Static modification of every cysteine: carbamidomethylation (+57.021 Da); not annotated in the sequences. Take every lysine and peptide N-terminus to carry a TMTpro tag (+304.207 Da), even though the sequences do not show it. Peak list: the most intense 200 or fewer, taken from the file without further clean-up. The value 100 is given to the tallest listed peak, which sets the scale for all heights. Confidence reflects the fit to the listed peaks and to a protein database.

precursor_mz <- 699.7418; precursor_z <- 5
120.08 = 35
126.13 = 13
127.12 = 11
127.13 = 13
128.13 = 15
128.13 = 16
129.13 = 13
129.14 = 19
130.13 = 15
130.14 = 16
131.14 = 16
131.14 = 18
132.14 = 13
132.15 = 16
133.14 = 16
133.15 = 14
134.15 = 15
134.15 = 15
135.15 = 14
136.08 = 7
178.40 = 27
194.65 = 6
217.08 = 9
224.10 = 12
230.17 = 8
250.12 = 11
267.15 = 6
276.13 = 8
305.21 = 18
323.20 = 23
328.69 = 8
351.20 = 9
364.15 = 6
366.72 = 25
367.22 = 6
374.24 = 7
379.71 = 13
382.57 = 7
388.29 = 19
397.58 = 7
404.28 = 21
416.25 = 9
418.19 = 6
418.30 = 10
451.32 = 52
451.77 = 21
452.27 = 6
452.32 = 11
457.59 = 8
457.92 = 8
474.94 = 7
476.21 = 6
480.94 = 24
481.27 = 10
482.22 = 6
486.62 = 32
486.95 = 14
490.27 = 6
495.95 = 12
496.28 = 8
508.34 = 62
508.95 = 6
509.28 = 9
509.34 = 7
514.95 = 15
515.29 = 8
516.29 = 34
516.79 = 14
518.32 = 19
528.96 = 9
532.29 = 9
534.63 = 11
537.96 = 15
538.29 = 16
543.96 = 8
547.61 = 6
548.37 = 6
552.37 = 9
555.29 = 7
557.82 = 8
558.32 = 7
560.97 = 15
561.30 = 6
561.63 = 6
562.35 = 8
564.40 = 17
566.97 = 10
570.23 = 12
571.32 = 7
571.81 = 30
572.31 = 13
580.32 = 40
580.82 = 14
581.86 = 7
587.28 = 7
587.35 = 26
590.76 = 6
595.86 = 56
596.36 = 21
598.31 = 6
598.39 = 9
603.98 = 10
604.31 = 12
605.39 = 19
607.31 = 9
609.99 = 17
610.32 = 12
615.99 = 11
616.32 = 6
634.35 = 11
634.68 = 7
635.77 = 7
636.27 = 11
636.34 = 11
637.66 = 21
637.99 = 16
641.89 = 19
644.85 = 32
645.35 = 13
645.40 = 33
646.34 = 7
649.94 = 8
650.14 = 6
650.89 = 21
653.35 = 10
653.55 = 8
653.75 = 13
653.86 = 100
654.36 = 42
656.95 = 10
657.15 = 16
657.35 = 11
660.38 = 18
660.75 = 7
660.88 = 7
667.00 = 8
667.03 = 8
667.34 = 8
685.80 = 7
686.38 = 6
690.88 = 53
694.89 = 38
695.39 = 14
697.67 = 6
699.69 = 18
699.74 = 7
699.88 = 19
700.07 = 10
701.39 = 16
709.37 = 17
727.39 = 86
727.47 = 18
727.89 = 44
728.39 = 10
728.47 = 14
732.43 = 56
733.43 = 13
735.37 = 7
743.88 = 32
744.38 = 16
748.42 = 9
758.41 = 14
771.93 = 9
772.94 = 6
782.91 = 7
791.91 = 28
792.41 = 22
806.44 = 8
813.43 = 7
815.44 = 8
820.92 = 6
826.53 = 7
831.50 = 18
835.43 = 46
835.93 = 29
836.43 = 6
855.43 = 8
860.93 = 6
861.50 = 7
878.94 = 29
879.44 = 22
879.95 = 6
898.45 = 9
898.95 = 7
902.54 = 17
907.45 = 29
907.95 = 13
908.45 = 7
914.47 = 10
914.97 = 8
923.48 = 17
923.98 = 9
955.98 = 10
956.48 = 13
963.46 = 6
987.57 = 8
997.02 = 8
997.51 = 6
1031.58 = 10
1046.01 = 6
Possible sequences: {"VNS[Phospho]NGKES[Phospho]PGSSEFFQEAVSHGK": "99%"}
Chemical formula: C127[13C]21H233N33[15N]6O53P2
Monoisotopic mass: 3493.6738 Da
Matched intensity: 60%
Bond coverage: 19 of 22
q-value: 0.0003
Annotation: 653.86 y9++, 727.39 y10++, 508.34 y2, 732.43 y4, 595.86 b6-H3PO4++, 451.32 y1, 835.43 y12++, 727.89 y10++ isotope, 654.36 y9++ isotope, 580.32 y8++, 120.08 immonium F, 516.29 y7++, 645.40 y3, 743.88 b8-H3PO4++, 644.85 b6++, 571.81 y8-NH3++, 835.93 y12++ isotope, 878.94 y13++, 907.45 y14++, 791.91 y11++, 587.35 b3-H3PO4, 366.72 y4++, 323.20 y3++, 879.44 y13++ isotope, 792.41 y11++ isotope, 637.66 y15+++, 596.36 b6-H3PO4++ isotope, 404.28 b1, 451.77 y6++, 518.32 b2, 129.14 reporter, 131.14 reporter, 305.21 tag ion, 660.38 b7-H3PO4++, 831.50 y5, 902.54 y6, 709.37 b7++, 637.99 y15+++ isotope, 131.14 reporter, 132.15 reporter, 128.13 reporter, 133.14 reporter, 130.14 reporter, 744.38 b8-H3PO4++ isotope, 701.39 b4-H3PO4, 130.13 reporter, 134.15 reporter, 134.15 reporter, 128.13 reporter, 580.82 y8++ isotope, 133.15 reporter, 516.79 y7++ isotope, 758.41 b5-H3PO4, 135.15 reporter, 132.14 reporter, 129.13 reporter, 127.13 reporter, 126.13 reporter, 907.95 y14++ isotope, 645.35 b6++ isotope, 572.31 y8-NH3++ isotope, 956.48 y15++ isotope, 733.43 y4 isotope, 452.32 y1 isotope, 127.12 reporter, 636.34 b6-NH3++, 955.98 y15++, 1031.58 y7, 728.39 y10++ 2nd isotope, 898.45 y14-H2O++, 416.25 y5++, 217.08 internal-SE, 276.13 internal-FQ, 562.35 internal-KE, 782.91 y11-H2O++, 571.32 y8-H2O++, 908.45 y14++ 2nd isotope, 898.95 y14-H2O++ isotope, 660.88 b7-H3PO4++ isotope, 699.74 precursor^5, 509.34 y2 isotope, 879.95 y13++ 2nd isotope, 820.92 b10-H3PO4++, 367.22 y4++ isotope, 364.15 internal-SEF, 452.27 y6++ isotope, 836.43 y12++ 2nd isotope, 1046.01 b14-H3PO4++, 476.21 internal-FQEA

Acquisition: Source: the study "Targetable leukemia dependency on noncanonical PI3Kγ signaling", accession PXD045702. The sample analysed here came from Homo sapiens. Conditions of this sample: extract: phosphopeptide enrichment (Fe-NTA). Peptides were produced with trypsin as the protease. Note that the data were acquired on Orbitrap Fusion Lumos with HCD fragmentation.